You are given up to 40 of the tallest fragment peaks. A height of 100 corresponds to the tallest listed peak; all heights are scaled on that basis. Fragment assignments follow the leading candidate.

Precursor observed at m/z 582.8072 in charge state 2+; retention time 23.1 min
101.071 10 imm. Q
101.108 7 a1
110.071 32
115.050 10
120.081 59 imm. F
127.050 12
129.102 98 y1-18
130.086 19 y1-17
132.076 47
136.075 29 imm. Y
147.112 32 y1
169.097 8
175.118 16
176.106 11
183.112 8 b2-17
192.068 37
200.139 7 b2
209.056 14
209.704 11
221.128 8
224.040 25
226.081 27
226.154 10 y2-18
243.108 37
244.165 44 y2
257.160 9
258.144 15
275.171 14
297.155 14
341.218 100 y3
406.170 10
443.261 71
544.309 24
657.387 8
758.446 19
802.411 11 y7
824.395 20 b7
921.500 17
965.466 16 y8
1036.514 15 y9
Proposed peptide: KAYGQFEPPK (confidence 98%)
Modified residues: none | Chemical formula: C55H81N13O15 | Theoretical neutral mass: 1163.5975 Da | Mass error: +2.0 ppm | Matched intensity: 49% | Backbone bonds with an ion: 6 of 9 | Observed mass: 1163.600 Da | Residues whose order the peaks leave open: G4-E7
Another precursor seems to contribute: NQYTITPAQK/2 at m/z 582.31, with b2 243.108, y2 275.171, b3 406.170, y4 443.261, y5 544.309, y6 657.387, y8 921.500

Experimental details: Peptides were produced with trypsin as the protease. The mass spectrometer was Q Exactive HF.